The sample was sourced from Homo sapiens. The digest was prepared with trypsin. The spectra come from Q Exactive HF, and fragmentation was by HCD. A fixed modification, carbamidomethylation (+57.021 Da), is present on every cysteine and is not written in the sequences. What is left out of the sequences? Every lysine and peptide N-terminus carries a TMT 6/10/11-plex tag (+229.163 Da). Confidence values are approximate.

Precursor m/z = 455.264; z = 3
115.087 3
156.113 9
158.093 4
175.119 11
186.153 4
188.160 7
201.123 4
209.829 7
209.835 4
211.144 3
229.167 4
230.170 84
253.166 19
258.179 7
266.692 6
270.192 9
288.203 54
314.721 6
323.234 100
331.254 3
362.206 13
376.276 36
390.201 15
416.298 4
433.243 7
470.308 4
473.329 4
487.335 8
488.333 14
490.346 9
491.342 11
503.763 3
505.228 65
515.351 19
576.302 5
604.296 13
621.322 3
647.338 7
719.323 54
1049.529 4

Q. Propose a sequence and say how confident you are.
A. CDVDIRK, probability 0.99

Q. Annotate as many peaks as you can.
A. 230.170: intact tag, 258.179: y_2-NH3++, 266.692: y_2++, 270.192: IR internal, 314.721: y_3-NH3++, 323.234: y_3++, 362.206: a_1, 376.276: y_1, 390.201: b_1, 505.228: b_2, 515.351: y_2-NH3, 576.302: a_3, 604.296: b_3, 719.323: b_4